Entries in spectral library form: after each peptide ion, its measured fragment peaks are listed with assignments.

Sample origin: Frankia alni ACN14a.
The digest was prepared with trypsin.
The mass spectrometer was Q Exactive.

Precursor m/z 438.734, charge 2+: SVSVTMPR
- 70.0657=2 [immonium P]
- 72.0815=8 [immonium V]
- 86.0971=4
- 87.0561=3
- 114.0920=3
- 145.0970=1
- 157.1335=6
- 159.1129=100 [a2]
- 175.1186=3 [y1]
- 185.1287=1
- 187.1079=26 [b2]
- 255.1451=9 [y2-17]
- 256.1281=7 [b3-18]
- 270.1451=1 [internal-SVT-18]
- 272.1719=5 [y2]
- 274.1403=3 [b3]
- 274.1882=3
- 288.1549=2 [internal-SVT]
- 336.6773=2 [y6-18^2+]
- 386.1870=1 [y3-17]
- 388.7141=1
- 403.2132=4 [y3]
- 504.2607=22 [y4]
- 576.3201=1
- 603.3291=6 [y5]
- 672.3544=1 [y6-18]
- 690.3602=34 [y6]
Confidence: very strong

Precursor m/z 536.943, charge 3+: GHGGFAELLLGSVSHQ
- 120.0811=8 [immonium F]
- 130.0500=4 [y1-17]
- 130.0659=5
- 136.0757=5
- 143.1182=4 [internal-LG-28]
- 147.0768=10 [y1]
- 149.0447=6
- 157.1336=5
- 167.0556=10
- 171.1129=5 [internal-LG]
- 175.1187=7
- 185.1286=4
- 187.1075=4 [internal-SV]
- 195.0880=10 [b2]
- 197.1035=4 [internal-SH-28]
- 199.1808=16 [internal-LL-28]
- 209.1033=8
- 225.0983=27 [internal-SH]
- 227.1759=7 [internal-LL]
- 239.0954=5
- 249.0979=4
- 266.1246=6 [y2-18]
- 281.0500=5
- 284.1354=47 [y2]
- 299.0616=44
- 322.1868=4
- 328.6430=5 [b7^2+]
- 344.9764=4
- 353.1564=6 [y3-18]
- 359.0286=5
- 371.1666=37 [y3]
- 385.1842=11 [b8^2+]
- 415.0356=14
- 422.2138=6
- 440.2261=11
- 450.2097=13
- 456.1976=8 [b5]
- 468.2204=15
- 470.2366=8 [y4]
- 527.2379=14 [b6]
- 557.2690=21 [y5]
- 563.2916=4
- 581.3093=7
- 596.2800=17 [y6-18]
- 597.2699=7
- 614.2895=99 [y6]
- 621.2438=5
- 628.2844=7 [a7]
- 638.2675=9 [b7-18]
- 656.2791=80 [b7]
- 709.3638=8 [y7-18]
- 711.9343=7
- 724.3452=4
- 727.3744=40 [y7]
- 734.3294=4
- 741.3665=14 [a8]
- 747.4545=6
- 751.3527=14 [b8-18]
- 769.3633=100 [b8]
- 840.4575=7 [y8]
- 845.5087=4
- 854.4585=8 [a9]
- 864.4327=7 [b9-18]
- 882.4474=45 [b9]
Confidence: very strong

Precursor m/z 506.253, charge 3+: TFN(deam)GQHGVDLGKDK
- 110.0717=47 [immonium H]
- 120.0812=22 [immonium F]
- 129.1025=47 [y1-18]
- 130.0866=10 [y1-17]
- 136.0759=10
- 147.1128=15 [y1]
- 166.0614=5
- 175.1193=21
- 176.1073=4
- 177.1022=7
- 185.1655=5
- 186.1235=8 [internal-GK]
- 199.1079=4
- 203.1190=5
- 204.1351=8
- 209.0914=6
- 213.1597=5
- 221.1286=100 [a2]
- 225.0986=6
- 226.1190=11
- 227.1015=5
- 244.1288=7 [y2-18]
- 249.1234=11 [b2]
- 251.1502=8
- 262.1406=13 [y2]
- 317.2181=9
- 337.1904=5
- 409.1818=5 [internal-HGVD]
- 412.7507=4
- 417.2230=8
- 418.9967=4
- 419.9951=12
- 423.2353=4
- 438.1700=5
- 447.2592=6 [y4]
- 457.2507=9
- 484.7622=15 [y9^2+]
- 496.7733=5
- 498.2861=8
- 536.3229=4
- 560.3478=12 [y5]
- 577.3043=14 [y11^2+]
- 586.3051=4
- 588.3386=7
- 594.2552=6
- 625.8140=6 [y12-18^2+]
- 626.3077=10 [y12-17^2+]
- 631.2945=6
- 634.3275=6
- 634.8165=38 [y12^2+]
- 675.3679=7 [y6]
- 699.3571=6
- 708.3529=10 [y13^2+]
- 709.2883=8
- 725.3959=5
- 732.3454=13
- 798.4292=5
- 822.3781=4
- 831.4571=18 [y8]
- 833.4424=7
- 838.4841=5
- 845.4307=5
- 873.4786=5
- 968.5164=9 [y9]
Confidence: very strong